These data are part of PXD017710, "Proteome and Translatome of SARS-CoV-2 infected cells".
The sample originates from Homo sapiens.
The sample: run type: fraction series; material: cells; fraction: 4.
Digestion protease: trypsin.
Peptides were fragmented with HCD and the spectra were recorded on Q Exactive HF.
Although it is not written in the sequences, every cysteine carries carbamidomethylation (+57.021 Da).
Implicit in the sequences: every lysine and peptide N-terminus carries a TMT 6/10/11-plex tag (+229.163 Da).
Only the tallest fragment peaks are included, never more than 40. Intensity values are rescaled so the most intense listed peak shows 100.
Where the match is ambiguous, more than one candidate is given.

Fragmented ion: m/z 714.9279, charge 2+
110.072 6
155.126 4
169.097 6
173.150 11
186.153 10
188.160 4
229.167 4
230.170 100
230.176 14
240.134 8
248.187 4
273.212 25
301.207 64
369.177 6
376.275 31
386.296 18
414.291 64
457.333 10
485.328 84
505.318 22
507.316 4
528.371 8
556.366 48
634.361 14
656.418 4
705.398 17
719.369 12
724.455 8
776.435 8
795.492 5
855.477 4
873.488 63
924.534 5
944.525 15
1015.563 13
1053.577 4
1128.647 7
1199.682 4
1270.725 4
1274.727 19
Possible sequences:
#1 ALAAPAAEEK	0.99
Mods: only the fixed ones | Chemical formula: C58[13C]8H111N13[15N]2O19 | Error: +1.6 ppm | Cleavages seen: 9 of 9 | Precursor neutral mass: 1427.841 Da | Residues the ladder does not order: none
Annotated peaks: 169.097 int(AP) | 230.170 cleaved tag | 240.134 int(AAP) | 273.212 a1 | 301.207 b1 | 369.177 int(PAAE) | 376.275 y1 | 386.296 a2 | 414.291 b2 | 457.333 a3 | 485.328 b3 | 505.318 y2 | 528.371 a4 | 556.366 b4 | 634.361 y3 | 705.398 y4 | 724.455 b6 | 776.435 y5 | 795.492 b7 | 855.477 y6-H2O | 873.488 y6 | 924.534 b8 | 944.525 y7 | 1015.563 y8 | 1053.577 b9 | 1128.647 y9